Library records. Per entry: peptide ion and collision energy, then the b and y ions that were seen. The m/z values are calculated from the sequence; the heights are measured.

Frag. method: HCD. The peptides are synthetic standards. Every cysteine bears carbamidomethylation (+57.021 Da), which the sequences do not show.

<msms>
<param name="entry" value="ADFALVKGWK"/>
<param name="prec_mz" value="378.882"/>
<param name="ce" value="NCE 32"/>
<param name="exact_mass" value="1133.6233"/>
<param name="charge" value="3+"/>
<mz>147.113 187.071 259.658 309.192 333.192 334.140 365.734 390.214 401.253 405.177 474.787 518.309 532.300 617.377 730.461 801.498 948.567</mz>
<intensity>523 326 26 80 304 524 206 1000 346 27 104 787 48 733 575 561 7</intensity>
<annotation>"y1" "b2" "y4^2+" "y5^2+" "y2" "b3" "y6^2+" "y3" "y7^2+" "b4" "y8^2+" "y4" "y9^2+" "y5" "y6" "y7" "y8"</annotation>
</msms>

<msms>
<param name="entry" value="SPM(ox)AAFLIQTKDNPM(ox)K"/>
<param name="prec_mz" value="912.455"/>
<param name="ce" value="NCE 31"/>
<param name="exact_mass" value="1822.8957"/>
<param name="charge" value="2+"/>
<mz>147.113 391.201 403.165 474.202 505.244 620.271 621.270 660.337 734.354 748.366 847.438 849.413 977.472 1090.556 1203.640 1204.639 1350.709 1421.746</mz>
<intensity>114 461 678 1000 152 159 634 115 495 117 152 500 530 666 387 137 485 155</intensity>
<annotation>"y1" "y3" "b4" "b5" "y4" "y5" "b6" "b12^2+" "b7" "y6" "b8" "y7" "y8" "y9" "y10" "b11" "y11" "y12"</annotation>
</msms>

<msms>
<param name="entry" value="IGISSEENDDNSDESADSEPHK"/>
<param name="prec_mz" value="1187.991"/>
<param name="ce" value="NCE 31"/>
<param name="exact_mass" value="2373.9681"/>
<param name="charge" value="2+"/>
<mz>171.113 284.172 371.229 381.224 458.261 510.267 587.304 597.299 712.326 716.346 783.363 870.395 945.416 999.438 1002.880 1046.396 1060.443 1114.465 1114.939 1131.449 1201.497 1315.540 1376.545 1430.567 1545.594 1659.636 1788.679 1917.722</mz>
<intensity>100 130 65 1000 53 81 66 479 246 73 208 293 88 279 67 153 87 242 42 64 307 278 50 254 223 238 214 74</intensity>
<annotation>"b2" "y2" "b4" "y3" "b5" "y4" "b6" "y5" "y6" "b7" "y7" "y8" "b9" "y9" "y18^2+" "y19^2+" "b10" "y10" "b21^2+" "y21^2+" "y11" "y12" "b13" "y13" "y14" "y15" "y16" "y17"</annotation>
</msms>

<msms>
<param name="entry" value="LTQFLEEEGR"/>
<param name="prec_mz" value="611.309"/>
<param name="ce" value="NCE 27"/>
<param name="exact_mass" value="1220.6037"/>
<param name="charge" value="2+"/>
<mz>175.119 215.139 232.140 310.138 343.198 361.183 366.680 440.214 490.226 504.243 554.767 603.350 619.268 732.352 879.421 1007.479 1108.527</mz>
<intensity>23 238 135 4 159 125 61 12 272 201 125 40 688 720 1000 452 106</intensity>
<annotation>"y1" "b2" "y2" "y5^2+" "b3" "y3" "y6^2+" "y7^2+" "y4" "y8^2+" "y9^2+" "b5" "y5" "y6" "y7" "y8" "y9"</annotation>
</msms>

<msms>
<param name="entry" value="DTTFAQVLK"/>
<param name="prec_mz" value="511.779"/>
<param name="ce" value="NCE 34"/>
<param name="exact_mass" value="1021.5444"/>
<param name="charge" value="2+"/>
<mz>147.113 217.082 244.166 260.197 318.130 353.218 359.265 403.742 465.198 487.324 536.235 558.361 664.294 705.429 763.362 806.477 907.525</mz>
<intensity>430 357 38 358 39 112 253 39 12 193 14 1000 10 859 9 691 8</intensity>
<annotation>"y1" "b2" "y4^2+" "y2" "b3" "y6^2+" "y3" "y7^2+" "b4" "y4" "b5" "y5" "b6" "y6" "b7" "y7" "y8"</annotation>
</msms>